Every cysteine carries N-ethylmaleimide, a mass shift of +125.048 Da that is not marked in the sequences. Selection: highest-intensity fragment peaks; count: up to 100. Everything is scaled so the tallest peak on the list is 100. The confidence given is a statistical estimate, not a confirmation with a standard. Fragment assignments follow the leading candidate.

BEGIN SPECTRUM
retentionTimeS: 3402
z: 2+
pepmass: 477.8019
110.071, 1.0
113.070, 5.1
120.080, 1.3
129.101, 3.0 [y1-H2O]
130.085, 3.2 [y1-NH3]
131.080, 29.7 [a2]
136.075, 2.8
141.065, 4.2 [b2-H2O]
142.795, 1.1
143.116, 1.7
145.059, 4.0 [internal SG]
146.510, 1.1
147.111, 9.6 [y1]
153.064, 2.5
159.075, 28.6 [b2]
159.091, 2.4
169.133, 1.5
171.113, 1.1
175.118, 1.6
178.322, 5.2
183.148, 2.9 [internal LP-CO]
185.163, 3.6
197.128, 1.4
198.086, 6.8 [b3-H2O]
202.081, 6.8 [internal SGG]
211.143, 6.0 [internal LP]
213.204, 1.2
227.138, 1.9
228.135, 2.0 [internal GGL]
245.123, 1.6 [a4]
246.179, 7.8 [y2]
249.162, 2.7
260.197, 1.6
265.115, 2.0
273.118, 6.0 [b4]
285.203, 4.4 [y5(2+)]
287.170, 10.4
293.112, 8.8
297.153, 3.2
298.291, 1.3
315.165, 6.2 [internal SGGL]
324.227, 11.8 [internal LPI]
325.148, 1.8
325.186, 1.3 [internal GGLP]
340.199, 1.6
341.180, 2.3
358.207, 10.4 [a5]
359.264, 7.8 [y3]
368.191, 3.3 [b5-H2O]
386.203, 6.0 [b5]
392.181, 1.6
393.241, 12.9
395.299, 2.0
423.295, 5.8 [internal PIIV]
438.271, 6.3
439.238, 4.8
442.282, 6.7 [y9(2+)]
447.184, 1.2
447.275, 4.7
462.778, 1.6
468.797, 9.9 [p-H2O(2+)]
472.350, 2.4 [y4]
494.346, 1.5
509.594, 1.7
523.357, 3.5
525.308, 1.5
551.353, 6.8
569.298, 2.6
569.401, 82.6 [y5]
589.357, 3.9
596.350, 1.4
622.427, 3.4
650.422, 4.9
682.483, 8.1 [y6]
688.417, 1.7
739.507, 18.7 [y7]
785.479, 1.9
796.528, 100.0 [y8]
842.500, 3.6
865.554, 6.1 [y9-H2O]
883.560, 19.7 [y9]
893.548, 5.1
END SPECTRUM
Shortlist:
#1 ASGGLPIIVK, 0.50
#2 ASGGLPILVK, 0.50
The sequence fits with Ile and with Leu.
Neutral mass: 953.589 Da
Probable co-eluting peptide: LGPVLSELK (2+, m/z 478.29): b2 171.113, y2 260.197, y5 589.357, y6 688.417, y7 785.479, y8 842.500

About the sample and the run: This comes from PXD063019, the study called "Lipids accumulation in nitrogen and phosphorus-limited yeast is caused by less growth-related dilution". Species in the dataset: Yarrowia lipolytica and Rhodotorula toruloides. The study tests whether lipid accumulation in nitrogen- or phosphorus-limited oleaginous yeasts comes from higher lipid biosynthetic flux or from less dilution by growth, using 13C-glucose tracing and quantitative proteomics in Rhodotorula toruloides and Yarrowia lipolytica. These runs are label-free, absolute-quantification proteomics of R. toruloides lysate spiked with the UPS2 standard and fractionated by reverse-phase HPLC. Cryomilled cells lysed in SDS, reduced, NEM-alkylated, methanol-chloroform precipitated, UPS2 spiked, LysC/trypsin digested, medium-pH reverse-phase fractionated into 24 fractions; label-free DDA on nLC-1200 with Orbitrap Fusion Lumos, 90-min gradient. Sample details: strain: IFO0880; material: cells; method: label-free data-dependent acquisition, Orbitrap Fusion Lumos. The digestion used trypsin. Note that fragmentation was by HCD.